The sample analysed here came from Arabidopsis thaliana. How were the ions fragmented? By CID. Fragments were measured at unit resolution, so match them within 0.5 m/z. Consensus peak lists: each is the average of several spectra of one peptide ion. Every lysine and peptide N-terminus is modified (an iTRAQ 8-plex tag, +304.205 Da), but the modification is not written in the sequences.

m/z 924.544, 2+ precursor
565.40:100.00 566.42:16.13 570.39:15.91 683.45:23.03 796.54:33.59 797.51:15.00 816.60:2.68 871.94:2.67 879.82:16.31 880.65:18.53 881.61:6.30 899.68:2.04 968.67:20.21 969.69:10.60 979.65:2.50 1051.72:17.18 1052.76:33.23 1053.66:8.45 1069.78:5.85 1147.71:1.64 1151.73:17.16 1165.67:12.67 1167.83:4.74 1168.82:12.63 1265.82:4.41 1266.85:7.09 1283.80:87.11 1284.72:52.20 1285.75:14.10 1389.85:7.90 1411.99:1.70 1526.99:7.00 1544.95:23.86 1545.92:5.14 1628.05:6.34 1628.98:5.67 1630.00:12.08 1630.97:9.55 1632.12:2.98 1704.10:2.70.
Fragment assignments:
565.40 y3
1283.80 b9
1284.72 b9 isotope
796.54 b4
1052.76 y8
683.45 b3
968.67 b6
880.65 y6 or b5-NH3
1051.72 b7-H2O
1151.73 b8-NH3
566.42 y3 isotope
570.39 b2
797.51 b4 isotope
1165.67 y9
1168.82 b8
969.69 b6 isotope
1053.66 y8 isotope
1389.85 y11-NH3
1266.85 b9-NH3
1069.78 b7
1265.82 b9-H2O
1147.71 y9-H2O
Sequences that fit:
1. HQLITATVN[+0.9840]GGK (99%)
Monoisotopic mass: 1847.0726 Da
Backbone bonds with an ion: 7 of 11
Stretches of unproven order: H1-Q2, T5-A6, G10-K12